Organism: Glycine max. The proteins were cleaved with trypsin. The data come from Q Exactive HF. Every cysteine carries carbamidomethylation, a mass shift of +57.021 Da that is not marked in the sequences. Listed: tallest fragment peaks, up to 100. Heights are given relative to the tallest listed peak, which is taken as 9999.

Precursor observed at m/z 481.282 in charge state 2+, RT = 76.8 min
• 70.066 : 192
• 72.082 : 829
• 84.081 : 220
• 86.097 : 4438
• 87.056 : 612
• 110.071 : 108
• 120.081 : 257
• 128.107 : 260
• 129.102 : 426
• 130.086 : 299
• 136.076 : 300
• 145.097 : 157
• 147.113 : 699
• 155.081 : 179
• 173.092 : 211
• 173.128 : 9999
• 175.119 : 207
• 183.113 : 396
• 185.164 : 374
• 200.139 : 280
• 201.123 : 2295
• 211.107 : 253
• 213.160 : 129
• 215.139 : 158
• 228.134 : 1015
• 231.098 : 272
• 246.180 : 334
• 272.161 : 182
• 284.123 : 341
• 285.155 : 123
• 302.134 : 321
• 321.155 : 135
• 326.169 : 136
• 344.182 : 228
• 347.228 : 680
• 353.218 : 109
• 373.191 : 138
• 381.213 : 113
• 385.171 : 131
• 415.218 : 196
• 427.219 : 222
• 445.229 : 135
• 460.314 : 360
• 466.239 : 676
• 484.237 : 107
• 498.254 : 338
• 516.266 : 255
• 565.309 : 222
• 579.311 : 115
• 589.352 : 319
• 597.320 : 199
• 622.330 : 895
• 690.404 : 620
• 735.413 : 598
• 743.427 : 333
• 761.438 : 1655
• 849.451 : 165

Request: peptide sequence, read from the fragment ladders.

The precursor ion (m/z 481.282, charge 2+) has a neutral mass of 960.549 Da.

The y ladder begins at 19.018 (water plus a proton) and is read from the C-terminus:
y1 147.113: +128.095 = K
y2 246.180: +99.067 = V
y3 347.228: +101.048 = T
y4 460.314: +113.086 = L/I
y5 589.352: +129.038 = E
y6 690.404: +101.052 = T
y7 761.438: +71.034 = A
Step from the final y ion to the whole peptide (MH+): 200.12 = possibly L/I + S, or T + V (order not shown)

Starting from a proton (1.007), the b series reads from the N-terminus:
b2 201.123: +200.116 = possibly L/I + S, or T + V (order not shown)
b3 272.161: +71.038 = A

Result: [200.116 Da]ATELTVK, incomplete where a mass is shown. Leu and Ile weigh the same, so both are written L.

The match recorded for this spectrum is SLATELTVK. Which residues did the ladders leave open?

200.116 Da is SL, whose residues add up to 200.116.
The peptide's calculated mass is 960.549 Da.

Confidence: almost certain, 99%
Fragment assignments:
* 72.08 = imm. V
* 84.08 = imm. K-NH3
* 86.10 = imm. L/I
* 129.10 = y1-H2O
* 130.09 = y1-NH3
* 145.10 = internal-AT-CO
* 147.11 = y1
* 155.08 = internal-AT-H2O
* 173.09 = internal-AT
* 173.13 = a2
* 183.11 = b2-H2O
* 201.12 = b2
* 215.14 = internal-LT
* 231.10 = internal-TE
* 246.18 = y2
* 272.16 = b3
* 284.12 = internal-ATE-H2O
* 302.13 = internal-ATE
* 326.17 = internal-TEL-H2O
* 344.18 = internal-TEL
* 347.23 = y3
* 415.22 = internal-LATE
* 445.23 = internal-TELT
* 460.31 = y4
* 484.24 = b5-H2O
* 589.35 = y5
* 597.32 = b6-H2O
* 690.40 = y6
* 743.43 = y7-H2O
* 761.44 = y7
Looks chimeric with: LNLGVGAYR, 2+, precursor 481.77. Ions: y1 175.12, b2 228.13, y4 466.24, y5 565.31, y6 622.33, y7 735.41